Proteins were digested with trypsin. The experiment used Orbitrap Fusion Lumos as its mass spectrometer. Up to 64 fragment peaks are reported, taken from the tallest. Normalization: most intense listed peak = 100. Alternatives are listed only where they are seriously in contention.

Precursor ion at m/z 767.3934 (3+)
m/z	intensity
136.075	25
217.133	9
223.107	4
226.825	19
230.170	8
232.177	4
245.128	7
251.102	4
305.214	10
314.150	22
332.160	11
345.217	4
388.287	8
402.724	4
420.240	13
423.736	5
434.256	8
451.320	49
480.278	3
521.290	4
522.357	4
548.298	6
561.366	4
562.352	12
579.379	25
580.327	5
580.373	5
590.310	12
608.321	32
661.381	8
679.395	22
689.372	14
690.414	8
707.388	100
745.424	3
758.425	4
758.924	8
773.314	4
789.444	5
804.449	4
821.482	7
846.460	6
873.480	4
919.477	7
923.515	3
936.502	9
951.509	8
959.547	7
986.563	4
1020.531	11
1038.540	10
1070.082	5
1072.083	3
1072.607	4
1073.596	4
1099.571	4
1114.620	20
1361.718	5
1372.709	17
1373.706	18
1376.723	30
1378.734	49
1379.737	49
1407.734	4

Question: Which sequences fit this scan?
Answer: (+304.21)-ESSVPFSYYDNQQK(+304.21)
ID confidence: confident, 99%

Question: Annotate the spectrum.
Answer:
- Y immonium, 136.075
- int. PF-CO, 217.133
- int. SY-CO, 223.107
- int. PF, 245.128
- int. SY, 251.102
- cleaved tag, 305.214
- int. PFS-H2O, 314.150
- int. PFS, 332.160
- b1, 434.256
- y1, 451.320
- b2, 521.290
- y2-H2O, 561.366
- y2-NH3, 562.352
- y2, 579.379
- a3, 580.327
- b3-H2O, 590.310
- b3, 608.321
- a4, 679.395
- b4-H2O, 689.372
- y3-NH3, 690.414
- b4, 707.388
- int. PFSYYD, 773.314
- b5, 804.449
- y4, 821.482
- y5-NH3, 919.477
- a6, 923.515
- y5, 936.502
- b6, 951.509
- b7-H2O, 1020.531
- b7, 1038.540
- y6, 1099.571
Probably co-isolated: (+304.21)-DQLQGILASER, charge 2, m/z 767.43; its peaks: b2 548.298, b3 661.381, y7 745.424, b4 789.444, b5 846.460, y8 873.480, b6 959.547, y9 986.563, y10 1114.620